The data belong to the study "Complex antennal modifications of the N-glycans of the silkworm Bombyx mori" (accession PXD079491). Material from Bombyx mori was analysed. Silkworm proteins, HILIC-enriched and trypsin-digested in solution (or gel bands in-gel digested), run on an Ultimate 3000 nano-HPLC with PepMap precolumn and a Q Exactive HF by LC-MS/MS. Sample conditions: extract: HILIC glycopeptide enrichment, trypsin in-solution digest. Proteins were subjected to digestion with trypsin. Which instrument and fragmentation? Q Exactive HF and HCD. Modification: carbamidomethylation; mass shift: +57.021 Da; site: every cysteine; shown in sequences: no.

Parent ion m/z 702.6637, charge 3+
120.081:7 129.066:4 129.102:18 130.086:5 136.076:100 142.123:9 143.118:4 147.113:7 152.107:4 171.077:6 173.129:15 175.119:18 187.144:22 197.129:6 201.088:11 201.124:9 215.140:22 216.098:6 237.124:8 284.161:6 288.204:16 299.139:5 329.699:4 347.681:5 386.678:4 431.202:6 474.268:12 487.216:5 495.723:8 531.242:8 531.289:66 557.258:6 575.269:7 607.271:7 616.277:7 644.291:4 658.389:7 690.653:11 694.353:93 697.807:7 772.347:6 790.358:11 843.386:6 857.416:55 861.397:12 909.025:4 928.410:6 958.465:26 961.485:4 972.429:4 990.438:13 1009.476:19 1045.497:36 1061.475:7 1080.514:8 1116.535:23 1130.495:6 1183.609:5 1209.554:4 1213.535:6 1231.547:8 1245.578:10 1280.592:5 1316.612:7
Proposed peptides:
1) LTSSDASQAEASTYYGGELR, probability 0.99
Elemental formula: C88H136N24O36 | Monoisotopic mass: 2104.9549 Da | Explained intensity: 73% | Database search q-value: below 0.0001 | Precursor neutral mass: 2104.969 Da | Order not shown by the fragments: L1-T2, S3-A6, S7-Q8, G17-E18
Annotated peaks:
- 136.076: Imm-Y
- 175.119: y1
- 187.144: a2
- 197.129: b2-H2O
- 201.088: int. AE
- 215.140: b2
- 216.098: int. SQ
- 284.161: b3-H2O
- 288.204: y2
- 347.681: y6 2+
- 474.268: y4
- 531.289: y5
- 557.258: b6-H2O
- 575.269: b6
- 644.291: b7-H2O
- 694.353: y6
- 772.347: b8-H2O
- 790.358: b8
- 843.386: b9-H2O
- 857.416: y7
- 861.397: b9
- 958.465: y8
- 972.429: b10-H2O
- 990.438: b10
- 1045.497: y9
- 1061.475: b11
- 1116.535: y10
- 1130.495: b12-H2O
- 1231.547: b13-H2O
- 1245.578: y11
- 1316.612: y12